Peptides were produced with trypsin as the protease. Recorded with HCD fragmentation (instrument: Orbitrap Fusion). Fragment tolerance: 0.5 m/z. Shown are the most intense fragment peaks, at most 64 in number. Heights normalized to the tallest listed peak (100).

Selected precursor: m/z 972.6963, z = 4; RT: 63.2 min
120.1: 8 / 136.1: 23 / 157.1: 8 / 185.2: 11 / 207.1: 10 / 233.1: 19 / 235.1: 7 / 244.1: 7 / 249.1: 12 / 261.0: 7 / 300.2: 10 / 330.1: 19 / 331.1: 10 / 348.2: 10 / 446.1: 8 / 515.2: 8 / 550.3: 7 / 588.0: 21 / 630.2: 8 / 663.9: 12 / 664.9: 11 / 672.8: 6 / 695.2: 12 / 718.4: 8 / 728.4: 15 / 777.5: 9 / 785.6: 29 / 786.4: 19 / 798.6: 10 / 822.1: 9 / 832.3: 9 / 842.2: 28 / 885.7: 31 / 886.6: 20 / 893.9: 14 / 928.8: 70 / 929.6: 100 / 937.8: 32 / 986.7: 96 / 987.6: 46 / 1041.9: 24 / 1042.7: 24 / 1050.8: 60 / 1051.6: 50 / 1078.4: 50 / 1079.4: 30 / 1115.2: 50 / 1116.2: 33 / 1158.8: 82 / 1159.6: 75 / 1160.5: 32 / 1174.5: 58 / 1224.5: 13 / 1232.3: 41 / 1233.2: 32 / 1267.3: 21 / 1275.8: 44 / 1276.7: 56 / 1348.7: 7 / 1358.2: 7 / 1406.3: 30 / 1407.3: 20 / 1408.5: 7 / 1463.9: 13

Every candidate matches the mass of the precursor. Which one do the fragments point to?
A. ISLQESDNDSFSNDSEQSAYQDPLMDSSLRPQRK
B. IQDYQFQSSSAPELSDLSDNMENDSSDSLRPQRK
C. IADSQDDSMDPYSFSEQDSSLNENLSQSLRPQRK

It's C: IADSQDDSMDPYSFSEQDSSLNENLSQSLRPQRK. Matched fragment ions of the b and y series: 2 for A, 1 for B and 21 for C.

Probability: 99%
Matched peaks: immonium F at 120.1 | immonium Y at 136.1 | a_2 at 157.1 | b_2 at 185.2 | b_3 at 300.2 | b_5 at 515.2 | y_9²⁺ at 550.3 | b_6 at 630.2 | y_11²⁺ at 663.9 | b_7-NH3 or y_12²⁺ at 728.4 | y_13²⁺ at 785.6 | y_21³⁺ at 822.1 | b_8 at 832.3 | y_14²⁺ at 842.2 | y_15²⁺ at 885.7 | y_24³⁺ at 937.8 | y_17²⁺ at 986.7 | y_18²⁺ at 1050.8 | b_10 at 1078.4 | b_10 iso1 at 1079.4 | y_19²⁺ at 1115.2 | y_20²⁺ at 1158.8 | y_21²⁺ at 1232.3 | y_22²⁺ at 1275.8